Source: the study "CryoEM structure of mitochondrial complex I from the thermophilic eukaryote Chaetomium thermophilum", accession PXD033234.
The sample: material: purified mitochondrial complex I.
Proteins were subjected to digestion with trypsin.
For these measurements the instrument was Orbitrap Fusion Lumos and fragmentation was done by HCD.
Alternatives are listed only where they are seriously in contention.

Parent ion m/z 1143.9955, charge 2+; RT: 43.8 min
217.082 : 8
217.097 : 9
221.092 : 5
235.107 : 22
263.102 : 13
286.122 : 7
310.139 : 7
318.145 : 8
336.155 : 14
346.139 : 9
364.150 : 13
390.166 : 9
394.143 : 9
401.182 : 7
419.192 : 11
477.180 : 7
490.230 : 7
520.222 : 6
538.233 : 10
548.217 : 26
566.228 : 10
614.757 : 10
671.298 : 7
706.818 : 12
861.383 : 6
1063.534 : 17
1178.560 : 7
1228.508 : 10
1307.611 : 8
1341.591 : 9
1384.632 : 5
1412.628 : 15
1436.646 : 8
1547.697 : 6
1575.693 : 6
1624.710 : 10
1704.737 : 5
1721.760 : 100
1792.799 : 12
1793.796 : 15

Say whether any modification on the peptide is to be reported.
Yes, the peptide carries deamidation on N2.

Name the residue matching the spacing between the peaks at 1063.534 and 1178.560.
A residue mass of 115.027, that of aspartate (D), matches the observed gap of 115.026.

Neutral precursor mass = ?
Taking the proton mass 1.00728 off the m/z and then multiplying by 2 gives 2285.976 Da.

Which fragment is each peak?
y_16 (1721.760); b_5-H2O (548.217); int. AY (235.107); y_10 (1063.534); y_17 M+1 (1793.796); a_3 (336.155); b_3 (364.150); int. N[Deamidated]F (263.102); y_17 (1792.799); b_5 (566.228); a_5 (538.233); y_15 (1624.710); int. N[Deamidated]FM (394.143); b_3-H2O (346.139); y_13 (1436.646); b_2 (217.082); y_12 (1307.611); b_4-H2O (477.180); y_3 (310.139); int. PGM (286.122); y_11 (1178.560); y_16 2+ (861.383); y_16-NH3 (1704.737); int. YG (221.092)

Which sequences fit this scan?
TN[Deamidated]FMAPGMEEDRPMGQIAYGA
How sure: 95%

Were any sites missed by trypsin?
No missed cleavages.